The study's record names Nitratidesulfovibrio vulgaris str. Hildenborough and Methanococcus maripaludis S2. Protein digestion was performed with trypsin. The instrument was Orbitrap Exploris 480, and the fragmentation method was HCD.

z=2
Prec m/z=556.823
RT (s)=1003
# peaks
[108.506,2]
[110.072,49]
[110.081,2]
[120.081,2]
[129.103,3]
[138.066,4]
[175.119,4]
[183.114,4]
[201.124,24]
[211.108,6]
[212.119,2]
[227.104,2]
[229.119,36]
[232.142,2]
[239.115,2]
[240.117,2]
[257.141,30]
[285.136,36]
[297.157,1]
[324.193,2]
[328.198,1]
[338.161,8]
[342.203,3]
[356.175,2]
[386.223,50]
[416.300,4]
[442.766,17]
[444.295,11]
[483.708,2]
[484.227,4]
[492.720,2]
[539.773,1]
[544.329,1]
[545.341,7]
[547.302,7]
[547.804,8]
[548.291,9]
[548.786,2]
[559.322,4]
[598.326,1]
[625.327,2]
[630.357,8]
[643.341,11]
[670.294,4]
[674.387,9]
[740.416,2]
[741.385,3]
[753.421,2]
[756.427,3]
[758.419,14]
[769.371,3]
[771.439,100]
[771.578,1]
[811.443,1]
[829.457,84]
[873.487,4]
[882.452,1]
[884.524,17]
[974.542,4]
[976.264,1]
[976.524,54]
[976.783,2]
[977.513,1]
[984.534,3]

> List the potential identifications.
EVLPEELRK - near certain, 99%

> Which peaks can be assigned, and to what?
129.103 [y1-H2O] | 201.124 [a2] | 211.108 [b2-H2O] | 227.104 [PE internal] | 229.119 [b2] | 324.193 [b3-H2O] | 342.203 [b3] | 386.223 [y6++] | 416.300 [y3] | 442.766 [y7++] | 545.341 [y4] | 674.387 [y5] | 753.421 [y6-H2O] | 771.439 [y6] | 884.524 [y7]
Further peaks fit a co-eluting peptide: HFAQADVLGR (2+), giving 175.119 [y1] | 232.142 [y2] | 285.136 [b2] | 356.175 [b3] | 444.295 [y4] | 559.322 [y5] | 630.357 [y6] | 670.294 [b6] | 758.419 [y7] | 769.371 [b7] | 829.457 [y8] | 882.452 [b8] | 976.524 [y9]